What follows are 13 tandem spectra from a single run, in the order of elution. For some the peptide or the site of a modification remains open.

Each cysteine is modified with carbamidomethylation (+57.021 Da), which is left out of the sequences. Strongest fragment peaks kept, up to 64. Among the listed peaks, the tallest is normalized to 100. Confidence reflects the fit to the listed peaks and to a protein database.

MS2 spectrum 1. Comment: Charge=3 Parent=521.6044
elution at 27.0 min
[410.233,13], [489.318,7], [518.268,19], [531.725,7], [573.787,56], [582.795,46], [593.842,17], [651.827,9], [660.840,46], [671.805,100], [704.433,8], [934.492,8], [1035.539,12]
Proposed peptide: ELGVETDDKSALSAK
Certainty: fairly high
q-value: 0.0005
Fragment matches: 704.433 [y7], 410.233 [y8++ +D], 934.492 [y9 +D], 1035.539 [y10 +T], 518.268 [y10++], 582.795 [y11++ +E], 660.840 [y13++ +GV], 573.787 [y11-H2O++], 651.827 [y13-H2O++]

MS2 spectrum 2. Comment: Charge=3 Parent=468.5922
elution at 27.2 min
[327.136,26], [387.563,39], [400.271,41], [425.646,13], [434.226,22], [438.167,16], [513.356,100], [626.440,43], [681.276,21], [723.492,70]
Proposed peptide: NEHNWPLIKPR
Certainty: fairly high
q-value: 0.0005
Fragment matches: 400.271 [y3 +KPR], 513.356 [y4 +I], 626.440 [y5 +L], 723.492 [y6 +P], 387.563 [y9+++ +HNW], 681.276 [b5]

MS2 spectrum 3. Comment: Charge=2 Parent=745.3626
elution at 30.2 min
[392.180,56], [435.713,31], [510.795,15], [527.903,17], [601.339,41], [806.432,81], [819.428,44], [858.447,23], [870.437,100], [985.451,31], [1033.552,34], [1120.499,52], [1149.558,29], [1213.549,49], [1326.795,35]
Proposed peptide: IYDIDPM[Oxidation]LNSHR
Certainty: fairly high
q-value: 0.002
Fragment matches: 870.437 [y7], 435.713 [y7++], 985.451 [y8 +D], 1213.549 [y10 +DI], 392.180 [b3 +IYD], 1149.558 [y10-CH4SO]

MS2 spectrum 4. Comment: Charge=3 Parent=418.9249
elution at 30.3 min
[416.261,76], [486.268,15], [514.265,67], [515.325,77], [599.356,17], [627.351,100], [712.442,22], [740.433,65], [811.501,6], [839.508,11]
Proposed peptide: IRDEILVIQR
Certainty: fairly high
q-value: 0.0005
Fragment matches: 416.261 [y3 +IQR], 515.325 [y4 +V], 514.265 [b4], 627.351 [b5 +I], 740.433 [b6 +L], 839.508 [b7 +V], 486.268 [a4], 599.356 [a5], 712.442 [a6]

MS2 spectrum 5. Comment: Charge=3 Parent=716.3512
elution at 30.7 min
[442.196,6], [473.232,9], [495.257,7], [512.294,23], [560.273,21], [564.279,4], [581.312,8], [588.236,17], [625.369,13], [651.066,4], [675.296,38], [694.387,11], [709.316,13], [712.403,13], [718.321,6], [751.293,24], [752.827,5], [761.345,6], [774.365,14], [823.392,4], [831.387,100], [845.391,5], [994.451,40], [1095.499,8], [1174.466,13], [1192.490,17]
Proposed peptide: IAQQALSPENTYGVDSGGDPK
Certainty: fairly high
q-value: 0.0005
Fragment matches: 560.273 [y6], 675.296 [y7 +D], 774.365 [y8 +V], 831.387 [y9 +G], 994.451 [y10 +Y], 1095.499 [y11 +T], 718.321 [y14++ +PEN], 625.369 [b6], 712.403 [b7 +S], 709.316 [y14-H2O++], 752.827 [y15-H2O++], 845.391 [y17-NH3++], 495.257 [b5-NH3], 694.387 [b7-H2O], 442.196 [int(PENT)]

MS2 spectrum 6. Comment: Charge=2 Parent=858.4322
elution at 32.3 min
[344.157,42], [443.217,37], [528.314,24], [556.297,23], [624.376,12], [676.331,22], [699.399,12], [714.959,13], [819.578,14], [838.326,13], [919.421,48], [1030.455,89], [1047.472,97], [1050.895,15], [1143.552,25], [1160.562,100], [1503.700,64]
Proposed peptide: VLDDLIQNENETANK
Certainty: fairly high
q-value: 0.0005
Fragment matches: 676.331 [y6], 919.421 [y8 +NE], 1047.472 [y9 +Q], 1160.562 [y10 +I], 1503.700 [y13 +DDL], 443.217 [b4], 556.297 [b5 +L], 1030.455 [y9-NH3]

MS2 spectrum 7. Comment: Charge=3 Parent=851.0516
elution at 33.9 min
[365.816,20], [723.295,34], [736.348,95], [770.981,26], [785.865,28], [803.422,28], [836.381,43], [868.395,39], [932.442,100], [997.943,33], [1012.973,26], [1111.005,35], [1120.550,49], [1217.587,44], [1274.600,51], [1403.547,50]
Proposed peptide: AMQNLEETYGFM[Oxidation]TSEHQYISR
Certainty: fairly high
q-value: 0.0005
Fragment matches: 803.422 [y6], 1120.550 [y9 +TSE], 736.348 [y12++ +GFM[Oxidation]], 868.395 [y14++ +TY], 1111.005 [y18++]

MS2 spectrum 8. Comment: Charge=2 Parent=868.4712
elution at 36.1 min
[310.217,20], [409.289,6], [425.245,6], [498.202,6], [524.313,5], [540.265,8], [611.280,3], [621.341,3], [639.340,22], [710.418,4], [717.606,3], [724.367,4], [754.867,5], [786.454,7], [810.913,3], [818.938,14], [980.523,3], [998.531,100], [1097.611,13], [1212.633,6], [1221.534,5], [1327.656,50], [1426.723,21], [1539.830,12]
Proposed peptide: VPLVDDVPDNGNLIGAK
Certainty: high
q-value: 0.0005
Fragment matches: 786.454 [y8], 998.531 [y10 +PD], 1097.611 [y11 +V], 1212.633 [y12 +D], 1327.656 [y13 +D], 1426.723 [y14 +V], 1539.830 [y15 +L], 818.938 [y16++ +P], 310.217 [b3 +VPL], 409.289 [b4 +V], 524.313 [b5 +D], 639.340 [b6 +D], 980.523 [y10-H2O], 621.341 [b6-H2O], 425.245 [int(PLVD)], 498.202 [int(PDNGN)], 611.280 [int(PDNGNL)]

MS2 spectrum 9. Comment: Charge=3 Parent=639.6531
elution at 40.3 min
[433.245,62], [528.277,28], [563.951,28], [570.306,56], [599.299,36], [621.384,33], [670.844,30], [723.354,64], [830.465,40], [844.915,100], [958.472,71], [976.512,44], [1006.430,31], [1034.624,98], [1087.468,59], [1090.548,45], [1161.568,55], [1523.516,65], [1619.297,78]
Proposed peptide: DLSGVHFAMEFLHANTK
Certainty: fairly high
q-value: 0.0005
Fragment matches: 433.245 [y4], 570.306 [y5 +H], 830.465 [y7 +FL], 1090.548 [y9 +ME], 1161.568 [y10 +A], 723.354 [y12++ +HF], 844.915 [y15++ +SGV], 1087.468 [b10]

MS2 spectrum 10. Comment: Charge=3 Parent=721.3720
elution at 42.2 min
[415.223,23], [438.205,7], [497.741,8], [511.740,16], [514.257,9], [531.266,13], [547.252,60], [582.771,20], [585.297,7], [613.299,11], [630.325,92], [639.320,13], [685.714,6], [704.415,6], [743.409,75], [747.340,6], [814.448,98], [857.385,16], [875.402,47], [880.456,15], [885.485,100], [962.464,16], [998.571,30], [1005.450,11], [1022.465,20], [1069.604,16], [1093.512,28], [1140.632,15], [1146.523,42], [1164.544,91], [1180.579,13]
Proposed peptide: MATNLTDQFAALAALSQNPGK
Certainty: high
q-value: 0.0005
Fragment matches: 630.325 [y6], 743.409 [y7 +L], 814.448 [y8 +A], 885.485 [y9 +A], 998.571 [y10 +L], 1069.604 [y11 +A], 1140.632 [y12 +A], 531.266 [b5], 747.340 [b7 +TD], 875.402 [b8 +Q], 1022.465 [b9 +F], 1093.512 [b10 +A], 1164.544 [b11 +A], 613.299 [y6-NH3], 857.385 [b8-H2O], 1005.450 [b9-NH3], 1146.523 [b11-H2O]

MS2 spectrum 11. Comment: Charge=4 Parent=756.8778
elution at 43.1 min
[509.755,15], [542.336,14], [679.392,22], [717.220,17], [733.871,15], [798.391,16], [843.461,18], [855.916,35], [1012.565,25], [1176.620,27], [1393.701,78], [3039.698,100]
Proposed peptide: ATSNICTAQALLANMAAM[Oxidation]YAVYHGPAGLK
Certainty: low
Other possibilities: ATSNICTAQALLANM[Oxidation]AAMYAVYHGPAGLK, very low
Fragment matches for the first candidate: 542.336 [y6], 679.392 [y7 +H], 1012.565 [y10 +AVY], 1393.701 [y13 +AM[Oxidation]Y], 798.391 [y15++ +MA]

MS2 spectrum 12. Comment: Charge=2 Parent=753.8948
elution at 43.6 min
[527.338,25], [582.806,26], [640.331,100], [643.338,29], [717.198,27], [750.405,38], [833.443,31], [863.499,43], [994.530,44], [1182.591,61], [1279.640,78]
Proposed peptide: LNPGMMLLVDFEK
Certainty: fairly high
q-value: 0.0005
Fragment matches: 750.405 [y6], 863.499 [y7 +L], 994.530 [y8 +M], 1182.591 [y10 +GM], 1279.640 [y11 +P], 640.331 [y11++]

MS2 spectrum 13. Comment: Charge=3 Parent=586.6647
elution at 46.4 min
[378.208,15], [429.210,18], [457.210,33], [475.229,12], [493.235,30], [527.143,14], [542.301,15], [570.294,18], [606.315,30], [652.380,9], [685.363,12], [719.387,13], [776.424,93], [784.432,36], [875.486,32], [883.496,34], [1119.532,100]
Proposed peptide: EPTFIPVVVGLLDSSGK
Certainty: fairly high
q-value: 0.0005
Fragment matches: 493.235 [y5], 606.315 [y6 +L], 776.424 [y8 +GL], 875.486 [y9 +V], 475.229 [b4], 685.363 [b6 +IP], 784.432 [b7 +V], 883.496 [b8 +V], 457.210 [b4-H2O], 570.294 [b5-H2O]

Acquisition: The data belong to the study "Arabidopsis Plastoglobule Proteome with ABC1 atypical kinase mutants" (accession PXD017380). Origin (species): Arabidopsis thaliana. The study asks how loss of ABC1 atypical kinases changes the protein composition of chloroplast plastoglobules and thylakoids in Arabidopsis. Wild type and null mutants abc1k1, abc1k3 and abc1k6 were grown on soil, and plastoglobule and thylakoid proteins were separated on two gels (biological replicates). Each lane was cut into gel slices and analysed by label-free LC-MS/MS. Experimental condition: strain: Col-0; time: 2.5 weeks growth; medium: soil, 16 hour photoperiod. Protein cleavage by trypsin. MS used: Q Exactive.